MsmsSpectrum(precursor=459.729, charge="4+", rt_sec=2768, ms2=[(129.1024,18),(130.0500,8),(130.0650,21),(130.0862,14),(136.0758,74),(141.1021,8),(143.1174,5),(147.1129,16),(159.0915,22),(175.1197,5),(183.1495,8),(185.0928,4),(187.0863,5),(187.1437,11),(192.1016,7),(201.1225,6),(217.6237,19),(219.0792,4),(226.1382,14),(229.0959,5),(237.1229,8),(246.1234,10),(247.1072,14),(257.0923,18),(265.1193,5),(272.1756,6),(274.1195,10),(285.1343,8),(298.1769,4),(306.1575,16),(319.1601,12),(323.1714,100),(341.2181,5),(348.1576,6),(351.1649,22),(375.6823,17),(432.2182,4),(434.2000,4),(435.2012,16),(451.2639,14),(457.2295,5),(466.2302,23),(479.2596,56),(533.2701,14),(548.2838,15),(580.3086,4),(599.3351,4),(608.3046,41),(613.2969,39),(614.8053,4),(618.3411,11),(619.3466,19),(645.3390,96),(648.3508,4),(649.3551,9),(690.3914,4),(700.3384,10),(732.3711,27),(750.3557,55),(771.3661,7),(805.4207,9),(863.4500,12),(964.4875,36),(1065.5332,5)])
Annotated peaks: 147.1129 = y1; 319.1601 = y3; 466.2302 = y4; 613.2969 = y5; 750.3557 = y6; 375.6823 = y6++; 863.4500 = y7; 432.2182 = y7++; 964.4875 = y8; 1065.5332 = y9; 533.2701 = y9++; 614.8053 = y10++; 323.1714 = b3; 479.2596 = b5; 608.3046 = b6; 771.3661 = b7; 129.1024 = y1-H2O; 130.0862 = y1-NH3; 451.2639 = a5; 580.3086 = a6; 237.1229 = YT-CO internal; 247.1072 = YT-H2O internal; 265.1193 = YT internal; 285.1343 = HF internal; 351.1649 = PN[-17.0265]GV internal; 136.0758 = immonium Y
Matches:
#1 KPN[-17.0265]GVEYTTIHFFGDK (70%)
Measured neutral mass: 1834.887 Da

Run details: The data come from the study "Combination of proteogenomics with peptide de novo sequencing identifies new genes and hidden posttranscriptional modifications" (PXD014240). The analysed material came from Sordaria macrospora. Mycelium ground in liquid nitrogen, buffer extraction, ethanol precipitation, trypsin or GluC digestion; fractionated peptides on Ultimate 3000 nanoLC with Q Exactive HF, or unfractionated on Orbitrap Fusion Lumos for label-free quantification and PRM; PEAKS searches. Sample conditions: strain: R19027 (wild type); genotype: wild type; genome: PRJNA391581; material: mycelium; time: 7 days; medium: BMM liquid medium; method: trypsin digestion, pH 8. The protease used was trypsin.